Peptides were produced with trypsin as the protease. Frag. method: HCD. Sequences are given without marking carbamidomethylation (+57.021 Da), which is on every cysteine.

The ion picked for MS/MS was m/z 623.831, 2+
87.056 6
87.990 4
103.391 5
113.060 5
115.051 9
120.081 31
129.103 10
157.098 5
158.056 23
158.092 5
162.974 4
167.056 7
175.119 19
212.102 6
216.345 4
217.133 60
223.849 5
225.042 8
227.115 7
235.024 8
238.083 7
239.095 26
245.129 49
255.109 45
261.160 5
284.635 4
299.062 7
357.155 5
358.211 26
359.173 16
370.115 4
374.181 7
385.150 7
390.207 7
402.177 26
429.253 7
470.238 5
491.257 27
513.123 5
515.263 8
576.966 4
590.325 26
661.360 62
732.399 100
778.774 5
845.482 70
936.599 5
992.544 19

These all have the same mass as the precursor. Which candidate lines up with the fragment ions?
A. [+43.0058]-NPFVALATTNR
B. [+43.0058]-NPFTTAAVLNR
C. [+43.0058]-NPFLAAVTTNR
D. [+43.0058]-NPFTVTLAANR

C, namely [+43.0058]-NPFLAAVTTNR. Matched b and y ions by option: 8 for A, 6 for B, 12 for C and 6 for D.

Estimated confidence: 99%
Fragment ions: 175.12 y1 | 390.21 y3 | 491.26 y4 | 590.33 y5 | 661.36 y6 | 732.40 y7 | 845.48 y8 | 992.54 y9 | 158.06 b1 | 255.11 b2 | 402.18 b3 | 515.26 b4 | 158.09 y1-NH3 | 238.08 b2-NH3 | 385.15 b3-NH3 | 227.12 a2 | 374.18 a3 | 217.13 int PF-CO | 245.13 int PF | 261.16 int FL | 358.21 int PFL | 87.06 immonium N | 120.08 immonium F